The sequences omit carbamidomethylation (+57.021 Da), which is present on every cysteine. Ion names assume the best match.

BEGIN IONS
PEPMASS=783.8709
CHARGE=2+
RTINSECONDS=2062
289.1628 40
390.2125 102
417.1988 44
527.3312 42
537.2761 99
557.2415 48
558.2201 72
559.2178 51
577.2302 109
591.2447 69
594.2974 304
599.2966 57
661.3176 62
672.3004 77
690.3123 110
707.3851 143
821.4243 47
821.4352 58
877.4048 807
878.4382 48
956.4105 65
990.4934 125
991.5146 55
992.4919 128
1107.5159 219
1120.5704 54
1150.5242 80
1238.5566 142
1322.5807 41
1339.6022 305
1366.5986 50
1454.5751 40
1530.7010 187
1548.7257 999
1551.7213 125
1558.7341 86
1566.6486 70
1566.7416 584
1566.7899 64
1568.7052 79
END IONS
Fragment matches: 289.1628 is y3; 390.2125 is y4; 537.2761 is y5; 594.2974 is y6; 707.3851 is y7; 821.4243 is y8; 992.4919 is y10; 1107.5159 is y11; 1238.5566 is y12; 1339.6022 is y13; 1322.5807 is y13-NH3; 557.2415 is b5-H2O; 558.2201 is b5-NH3; 956.4105 is b9-NH3
Likeliest peptide: QVTMDGNNLGFTGGR - near certain, 99%
Modified residues: none
Elemental formula: C64H103N21O23S
Calculated monoisotopic mass: 1565.7256 Da
Mass error: +1.0 ppm
Share of listed intensity explained: 30%
Precursor neutral mass: 1565.727 Da

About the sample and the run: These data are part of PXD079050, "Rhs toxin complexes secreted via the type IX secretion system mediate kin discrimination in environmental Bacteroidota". The sample material stems from Chryseobacterium nematophagum. Experimental condition: material: culture supernatant (secreted proteins); time: overnight culture; extract: TCA precipitation. Protease used: trypsin. Note that the instrument was timsTOF HT.